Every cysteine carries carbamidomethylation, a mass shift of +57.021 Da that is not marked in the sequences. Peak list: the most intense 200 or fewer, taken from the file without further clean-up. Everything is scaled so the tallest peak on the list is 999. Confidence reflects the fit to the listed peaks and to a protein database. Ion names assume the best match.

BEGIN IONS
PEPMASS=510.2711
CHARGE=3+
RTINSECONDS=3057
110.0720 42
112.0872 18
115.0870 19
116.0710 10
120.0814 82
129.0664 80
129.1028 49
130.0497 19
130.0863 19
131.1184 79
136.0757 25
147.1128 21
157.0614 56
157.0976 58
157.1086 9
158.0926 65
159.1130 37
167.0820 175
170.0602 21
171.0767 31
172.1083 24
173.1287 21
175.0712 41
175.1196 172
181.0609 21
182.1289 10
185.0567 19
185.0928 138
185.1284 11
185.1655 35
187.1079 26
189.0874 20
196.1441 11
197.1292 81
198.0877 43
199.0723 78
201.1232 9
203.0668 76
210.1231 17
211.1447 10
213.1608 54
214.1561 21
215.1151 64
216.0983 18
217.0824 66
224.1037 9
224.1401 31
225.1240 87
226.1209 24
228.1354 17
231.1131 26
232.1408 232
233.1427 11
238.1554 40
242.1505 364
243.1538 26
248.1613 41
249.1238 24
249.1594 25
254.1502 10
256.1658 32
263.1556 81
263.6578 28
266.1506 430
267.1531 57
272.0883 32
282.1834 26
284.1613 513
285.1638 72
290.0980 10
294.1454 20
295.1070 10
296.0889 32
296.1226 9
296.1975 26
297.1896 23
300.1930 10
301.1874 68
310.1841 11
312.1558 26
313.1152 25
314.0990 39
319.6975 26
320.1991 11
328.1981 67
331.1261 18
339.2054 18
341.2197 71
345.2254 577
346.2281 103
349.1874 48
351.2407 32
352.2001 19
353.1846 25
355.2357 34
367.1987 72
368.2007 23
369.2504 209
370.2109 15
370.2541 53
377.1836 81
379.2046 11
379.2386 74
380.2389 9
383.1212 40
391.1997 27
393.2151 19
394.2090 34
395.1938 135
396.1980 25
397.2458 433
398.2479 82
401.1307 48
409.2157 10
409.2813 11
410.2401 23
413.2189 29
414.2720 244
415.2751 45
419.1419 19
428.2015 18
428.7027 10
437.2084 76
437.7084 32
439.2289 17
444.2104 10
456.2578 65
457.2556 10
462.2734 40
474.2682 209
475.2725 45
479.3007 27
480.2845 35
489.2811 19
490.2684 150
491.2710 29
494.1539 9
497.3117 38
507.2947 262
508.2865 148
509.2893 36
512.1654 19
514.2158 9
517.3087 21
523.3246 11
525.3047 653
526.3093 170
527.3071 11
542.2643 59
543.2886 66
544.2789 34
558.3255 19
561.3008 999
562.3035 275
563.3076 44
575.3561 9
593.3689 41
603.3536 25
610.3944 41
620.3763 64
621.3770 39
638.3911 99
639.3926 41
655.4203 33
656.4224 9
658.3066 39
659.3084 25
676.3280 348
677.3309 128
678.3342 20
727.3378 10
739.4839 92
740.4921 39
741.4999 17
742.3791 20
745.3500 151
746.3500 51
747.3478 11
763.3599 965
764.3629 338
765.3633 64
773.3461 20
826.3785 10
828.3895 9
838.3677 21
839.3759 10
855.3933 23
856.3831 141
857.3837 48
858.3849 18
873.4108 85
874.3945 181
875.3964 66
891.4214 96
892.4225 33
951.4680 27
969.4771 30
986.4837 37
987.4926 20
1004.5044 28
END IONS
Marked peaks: 112.0872 -> imm R-NH3 | 157.0976 -> a2 | 157.1086 -> y1-H2O | 158.0926 -> y1-NH3 | 159.1130 -> int(SV-CO) | 167.0820 -> b2-H2O | 175.0712 -> int(SD-CO) | 175.1196 -> y1 | 185.0567 -> int(SD-H2O) | 185.0928 -> b2 | 185.1655 -> int(VL-CO) | 187.1079 -> int(SV) | 189.0874 -> int(SE-CO) | 198.0877 -> int(QS-H2O) | 199.0723 -> int(SE-H2O) | 203.0668 -> int(SD) | 213.1608 -> int(VL) | 214.1561 -> int(LQ-CO) | 215.1151 -> y2-NH3 | 216.0983 -> int(QS) | 217.0824 -> int(SE) | 232.1408 -> y2 | 233.1427 -> y2 13C | 242.1505 -> int(LQ) | 243.1538 -> int(LQ) 13C | 256.1658 -> a3 | 266.1506 -> b3-H2O | 267.1531 -> b3-H2O 13C | 272.0883 -> int(SDS-H2O) | 282.1834 -> int(SVL-H2O) | 284.1613 -> b3 | 285.1638 -> b3 13C | 290.0980 -> int(SDS) | 300.1930 -> int(SVL) | 313.1152 -> int(QSD-H2O) | 328.1981 -> y3-NH3 | 331.1261 -> int(QSD) | 341.2197 -> int(VLQ) | 345.2254 -> y3 | 346.2281 -> y3 13C | 355.2357 -> int(LQL) | 369.2504 -> a4 | 370.2109 -> int(QLQ) | 370.2541 -> a4 13C | 379.2386 -> b4-H2O | 380.2389 -> b4-H2O 13C | 397.2458 -> b4 | 398.2479 -> b4 13C | 419.1419 -> int(SDSE) | 437.2084 -> y8-H2O^2 | 437.7084 -> y8-H2O^2 13C | 444.2104 -> int(LQSD) | 456.2578 -> y4-H2O | 474.2682 -> y4 | 475.2725 -> y4 13C | 497.3117 -> a5 | 507.2947 -> b5-H2O | 525.3047 -> b5 | 526.3093 -> b5 13C | 543.2886 -> y5-H2O | 544.2789 -> y5-NH3 | 561.3008 -> y5 | 562.3035 -> y5 13C | 563.3076 -> y5 13C2 | 610.3944 -> a6 | 620.3763 -> b6-H2O | 621.3770 -> b6-H2O 13C | 638.3911 -> b6 | 639.3926 -> b6 13C | 676.3280 -> y6 | 677.3309 -> y6 13C | 678.3342 -> y6 13C2 | 745.3500 -> y7-H2O | 746.3500 -> y7-H2O 13C | 747.3478 -> y7-H2O 13C2 | 763.3599 -> y7 | 764.3629 -> y7 13C | 765.3633 -> y7 13C2 | 873.4108 -> y8-H2O | 874.3945 -> y8-NH3 | 875.3964 -> y8-NH3 13C | 891.4214 -> y8 | 892.4225 -> y8 13C | 1004.5044 -> y9
Proposed sequence: PSVLQLQSDSELGR
Reliability: very strong, 99%
Close rivals: n/a
Modifications: none
Calculated monoisotopic mass: 1527.7893 Da
Precursor error: +1.4 ppm
Share of listed intensity explained: 73%
Organism: Homo sapiens
Precursor neutral mass: 1527.791 Da

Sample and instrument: The sample is from Homo sapiens. Fragmentation | HCD.